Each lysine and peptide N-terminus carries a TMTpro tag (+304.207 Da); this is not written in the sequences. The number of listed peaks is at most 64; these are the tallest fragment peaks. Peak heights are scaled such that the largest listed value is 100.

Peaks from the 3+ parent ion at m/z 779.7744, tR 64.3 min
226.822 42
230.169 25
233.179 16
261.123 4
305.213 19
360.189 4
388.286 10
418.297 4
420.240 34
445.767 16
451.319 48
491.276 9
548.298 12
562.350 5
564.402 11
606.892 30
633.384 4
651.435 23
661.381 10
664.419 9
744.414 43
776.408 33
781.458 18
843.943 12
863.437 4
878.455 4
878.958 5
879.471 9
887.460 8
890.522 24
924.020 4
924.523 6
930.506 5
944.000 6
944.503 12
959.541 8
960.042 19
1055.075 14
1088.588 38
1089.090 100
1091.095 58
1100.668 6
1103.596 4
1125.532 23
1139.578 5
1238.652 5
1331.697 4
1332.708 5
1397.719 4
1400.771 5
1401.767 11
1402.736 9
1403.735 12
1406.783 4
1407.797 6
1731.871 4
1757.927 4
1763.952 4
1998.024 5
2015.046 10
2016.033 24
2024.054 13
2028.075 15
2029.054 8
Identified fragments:
305.213  tag ion
420.240  b1
451.319  y1
491.276  b2
548.298  b3
564.402  y2
606.892  y5^2+
633.384  a4
651.435  y3
661.381  b4
776.408  b5
781.458  y8^2+
843.943  b10^2+
863.437  b6
878.455  b11-H2O^2+
878.958  b11-H2O^2+ 13C
887.460  b11^2+
924.020  y11^2+
924.523  y11^2+ 13C
944.000  b12^2+
944.503  b12^2+ 13C
959.541  y12^2+
1125.532  b8
Peptide: DAGIDSFDKESIK
Estimated probability: 99%
Alternative assignments: -
PTMs: only the fixed ones; Calculated mass: 2336.3045 Da; Share of listed intensity explained: 36%; Backbone bonds with an ion: 10 of 12; Measured neutral mass: 2336.301 Da

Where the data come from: The sample under study is from Bdellovibrio bacteriovorus HD100. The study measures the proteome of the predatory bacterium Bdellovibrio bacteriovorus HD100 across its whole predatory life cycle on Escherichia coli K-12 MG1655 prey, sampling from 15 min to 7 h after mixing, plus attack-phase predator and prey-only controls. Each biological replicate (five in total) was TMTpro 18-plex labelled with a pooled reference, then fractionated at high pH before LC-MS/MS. Experimental condition: strain: HD100 and K-12 MG1655; material: cell pellet; genotype: wild type; medium: Ca/HEPES buffer. Enzyme: trypsin. MS/MS acquired on Orbitrap Fusion Lumos.